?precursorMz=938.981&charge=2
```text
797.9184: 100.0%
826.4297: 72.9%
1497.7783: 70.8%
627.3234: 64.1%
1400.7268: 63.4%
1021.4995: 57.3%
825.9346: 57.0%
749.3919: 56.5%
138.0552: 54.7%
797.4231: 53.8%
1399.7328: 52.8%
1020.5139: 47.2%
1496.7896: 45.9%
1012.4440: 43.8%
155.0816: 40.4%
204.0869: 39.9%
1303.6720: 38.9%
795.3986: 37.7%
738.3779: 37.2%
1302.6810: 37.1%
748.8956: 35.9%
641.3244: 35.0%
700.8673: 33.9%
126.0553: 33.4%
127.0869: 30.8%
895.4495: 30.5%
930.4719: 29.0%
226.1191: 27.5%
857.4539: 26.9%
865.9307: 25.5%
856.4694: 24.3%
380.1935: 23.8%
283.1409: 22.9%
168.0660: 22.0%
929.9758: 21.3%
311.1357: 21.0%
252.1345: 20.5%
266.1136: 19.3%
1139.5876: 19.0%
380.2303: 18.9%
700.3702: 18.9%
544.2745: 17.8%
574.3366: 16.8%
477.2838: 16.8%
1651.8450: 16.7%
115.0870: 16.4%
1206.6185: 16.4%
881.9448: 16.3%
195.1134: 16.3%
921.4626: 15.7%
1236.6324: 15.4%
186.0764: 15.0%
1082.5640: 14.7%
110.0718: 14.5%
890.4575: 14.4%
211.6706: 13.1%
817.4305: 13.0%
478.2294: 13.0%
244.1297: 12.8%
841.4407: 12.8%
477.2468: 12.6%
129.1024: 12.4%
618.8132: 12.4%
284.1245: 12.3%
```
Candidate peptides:
1) PQGPPPPGKPQ(+0.98)GPPPQGDK, high, 99%
PTMs: deamidation on Q11 | Precursor neutral mass: 1875.947 Da | Stretches of unproven order: G8-K9, P10-Q11, P15-D18
What each peak is: 127.0869 -> internal GP-CO | 129.1024 -> y1-H2O | 155.0816 -> internal GP | 195.1134 -> internal PP | 226.1191 -> b2 | 244.1297 -> y2-H2O | 252.1345 -> internal GPP | 266.1136 -> b3-NH3 | 283.1409 -> b3 | 284.1245 -> internal PQ(+0.98)G | 380.1935 -> b4 | 380.2303 -> internal PPGK | 477.2468 -> b5 | 477.2838 -> internal PPPGK | 478.2294 -> internal PQ(+0.98)GPP | 544.2745 -> y5 | 574.3366 -> internal PPPPGK | 641.3244 -> y6 | 700.8673 -> y14^2 | 738.3779 -> y7 | 749.3919 -> y15^2 | 795.3986 -> y8 | 797.9184 -> y16^2 | 817.4305 -> y17-H2O^2 | 826.4297 -> y17^2 | 856.4694 -> b9 | 865.9307 -> b18^2 | 881.9448 -> y18-NH3^2 | 890.4575 -> y18^2 | 929.9758 -> parent-H2O^2 | 930.4719 -> parent-NH3^2 | 1021.4995 -> y10 | 1082.5640 -> b11 | 1139.5876 -> b12 | 1206.6185 -> y12 | 1236.6324 -> b13 | 1303.6720 -> y13 | 1400.7268 -> y14 | 1497.7783 -> y15 | 1651.8450 -> y17

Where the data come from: In terms of species, the sample is from Homo sapiens. Conditions of this sample: material: stimulated saliva; extract: LysC and trypsin digest; method: nano-LC C18 reversed phase, Q Exactive HF, top12 DDA HCD. The peptides come from proteins digested with trypsin. How were the ions fragmented? By HCD.